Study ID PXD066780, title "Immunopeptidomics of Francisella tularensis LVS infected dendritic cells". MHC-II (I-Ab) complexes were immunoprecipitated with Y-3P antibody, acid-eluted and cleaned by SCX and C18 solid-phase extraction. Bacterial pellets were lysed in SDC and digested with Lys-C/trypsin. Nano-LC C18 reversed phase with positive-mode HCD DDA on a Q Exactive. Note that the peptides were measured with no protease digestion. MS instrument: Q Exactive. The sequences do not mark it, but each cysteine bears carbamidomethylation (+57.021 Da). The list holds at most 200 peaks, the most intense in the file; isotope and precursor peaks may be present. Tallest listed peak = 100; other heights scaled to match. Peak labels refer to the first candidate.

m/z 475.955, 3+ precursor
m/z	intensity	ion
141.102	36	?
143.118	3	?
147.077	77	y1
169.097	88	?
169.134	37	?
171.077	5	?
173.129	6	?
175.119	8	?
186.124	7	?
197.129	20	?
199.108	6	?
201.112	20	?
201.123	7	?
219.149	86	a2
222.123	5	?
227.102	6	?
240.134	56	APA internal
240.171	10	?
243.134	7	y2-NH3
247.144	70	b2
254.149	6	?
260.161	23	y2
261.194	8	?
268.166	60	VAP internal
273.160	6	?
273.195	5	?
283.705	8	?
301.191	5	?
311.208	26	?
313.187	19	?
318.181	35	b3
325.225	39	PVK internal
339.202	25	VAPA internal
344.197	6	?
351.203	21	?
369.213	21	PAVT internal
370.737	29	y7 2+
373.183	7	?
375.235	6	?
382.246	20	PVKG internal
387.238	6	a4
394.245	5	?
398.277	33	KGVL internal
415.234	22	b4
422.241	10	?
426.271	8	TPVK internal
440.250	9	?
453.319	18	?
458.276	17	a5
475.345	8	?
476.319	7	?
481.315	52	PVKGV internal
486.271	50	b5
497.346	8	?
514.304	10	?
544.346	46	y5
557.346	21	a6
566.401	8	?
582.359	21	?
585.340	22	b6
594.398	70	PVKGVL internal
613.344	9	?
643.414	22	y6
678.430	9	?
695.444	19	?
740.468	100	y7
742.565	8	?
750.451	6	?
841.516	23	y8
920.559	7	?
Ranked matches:
#1 FVAPAVTPVKGVLQ, 0.99
Modifications: none
Theoretical neutral mass: 1424.8391 Da
Intensity explained: 66%
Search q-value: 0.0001
Neutral mass: 1424.843 Da
Residues whose order the peaks leave open: F1-V2, K10-V12